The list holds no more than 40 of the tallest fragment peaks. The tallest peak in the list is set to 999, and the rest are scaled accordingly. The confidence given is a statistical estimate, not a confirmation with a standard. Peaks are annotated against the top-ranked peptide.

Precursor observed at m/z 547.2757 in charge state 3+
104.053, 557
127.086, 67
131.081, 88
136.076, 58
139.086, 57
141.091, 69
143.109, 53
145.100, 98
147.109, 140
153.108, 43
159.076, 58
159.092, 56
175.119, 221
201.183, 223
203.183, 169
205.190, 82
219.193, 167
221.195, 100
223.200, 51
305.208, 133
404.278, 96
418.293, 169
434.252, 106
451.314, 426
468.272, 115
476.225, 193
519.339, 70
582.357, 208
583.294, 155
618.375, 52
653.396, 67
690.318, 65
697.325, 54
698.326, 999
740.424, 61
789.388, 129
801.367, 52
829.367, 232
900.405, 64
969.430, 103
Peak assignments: 104.053 is Imm-M, 131.081 is int. AS-CO, 136.076 is Imm-Y, 159.076 is int. AS, 451.314 is y1, 468.272 is b1, 582.357 is y2, 583.294 is b2, 653.396 is y3, 698.326 is b3, 740.424 is y4, 801.367 is a4, 829.367 is b4, 900.405 is b5, 969.430 is b6-H2O
Top candidate: [iTRAQ8plex]-YDDMASAMK[iTRAQ8plex] [99%]
Modifications: an iTRAQ 8-plex tag on the N-terminus and an iTRAQ 8-plex tag on K9
Calculated monoisotopic mass: 1638.8207 Da
Mass error: -9.4 ppm
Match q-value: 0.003
Order not fixed by the main ion series: none

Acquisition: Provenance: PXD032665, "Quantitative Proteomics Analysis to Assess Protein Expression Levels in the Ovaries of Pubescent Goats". Sample from Capra hircus. Sample details: strain: Anhui white goat; material: ovary; itraq mix: prepubertal and pubertal ovaries. Proteolysis: trypsin. Instrument of acquisition: Q Exactive HF.